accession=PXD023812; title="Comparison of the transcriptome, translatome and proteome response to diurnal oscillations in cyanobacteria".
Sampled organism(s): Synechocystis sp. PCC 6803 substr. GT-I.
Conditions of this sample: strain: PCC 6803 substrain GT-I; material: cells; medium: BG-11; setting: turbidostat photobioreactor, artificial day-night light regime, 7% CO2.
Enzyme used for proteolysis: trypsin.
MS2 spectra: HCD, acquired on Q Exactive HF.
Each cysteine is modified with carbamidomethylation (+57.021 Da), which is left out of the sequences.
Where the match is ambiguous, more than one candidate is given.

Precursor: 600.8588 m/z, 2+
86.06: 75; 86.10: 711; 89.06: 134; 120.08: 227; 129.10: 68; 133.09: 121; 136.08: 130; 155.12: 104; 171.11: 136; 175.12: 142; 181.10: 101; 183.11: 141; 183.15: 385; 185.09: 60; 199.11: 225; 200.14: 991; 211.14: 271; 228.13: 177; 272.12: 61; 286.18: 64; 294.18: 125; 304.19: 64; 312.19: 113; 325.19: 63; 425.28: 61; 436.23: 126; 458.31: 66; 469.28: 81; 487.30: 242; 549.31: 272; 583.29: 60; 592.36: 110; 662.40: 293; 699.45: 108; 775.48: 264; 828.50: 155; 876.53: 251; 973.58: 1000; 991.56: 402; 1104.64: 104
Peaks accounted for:
| m/z | ion |
|---|---|
| 175.12 | y1 +R |
| 436.23 | y3 +FN |
| 549.31 | y4 +L |
| 662.40 | y5 +I |
| 775.48 | y6 +L |
| 876.53 | y7 +T |
| 973.58 | y8 +P |
| 487.30 | y8²⁺ |
| 228.13 | b2 +NL |
| 325.19 | b3 +P |
| 200.14 | a2 |
| 171.11 | internal PT-CO |
| 181.10 | internal PT-H2O |
| 183.15 | internal LP-CO |
| 199.11 | internal PT |
| 211.14 | internal LP |
| 294.18 | internal LPT-H2O |
| 312.19 | internal LPT |
| 425.28 | internal LPTL |
| 86.10 | imm. L/I |
| 120.08 | imm. F |
First choice: NLPTLILFNR
Probability: 0.99
Alternatives: n/a
Error: +0.3 ppm
Explained intensity: 75%
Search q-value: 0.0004
Protein match: Thioredoxin M (trx, P72643)
Position in protein: 87-96
Organism: Synechocystis sp.
Neutral mass: 1199.703 Da